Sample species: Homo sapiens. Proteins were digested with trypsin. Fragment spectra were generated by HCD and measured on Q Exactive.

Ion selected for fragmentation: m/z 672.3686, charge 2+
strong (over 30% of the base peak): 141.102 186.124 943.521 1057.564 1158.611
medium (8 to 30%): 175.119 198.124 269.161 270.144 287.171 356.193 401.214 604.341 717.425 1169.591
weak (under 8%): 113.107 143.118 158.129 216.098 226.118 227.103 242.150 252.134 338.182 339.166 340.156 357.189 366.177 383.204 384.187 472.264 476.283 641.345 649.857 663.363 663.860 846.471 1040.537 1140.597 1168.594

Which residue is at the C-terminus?
Arginine, symbol R.

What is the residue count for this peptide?
Peptide length = 11 residues.

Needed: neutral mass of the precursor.
It comes to 1342.723 Da, via (m/z − 1.00728) × 2.

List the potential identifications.
[Carbamidomethyl]-KTNPEIQSTLR, probability 90%

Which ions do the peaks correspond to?
158.129 a1 | 175.119 y1 | 186.124 b1 | 216.098 int(TN) | 227.103 int(PE) | 242.150 int(IQ) | 269.161 b2-H2O | 270.144 b2-NH3 | 287.171 b2 | 383.204 b3-H2O | 384.187 b3-NH3 | 401.214 b3 | 472.264 y8^2 | 476.283 y4 | 604.341 y5 | 663.363 parent-H2O^2 | 663.860 parent-NH3^2 | 717.425 y6 | 846.471 y7 | 943.521 y8 | 1040.537 y9-NH3 | 1057.564 y9 | 1140.597 y10-H2O | 1158.611 y10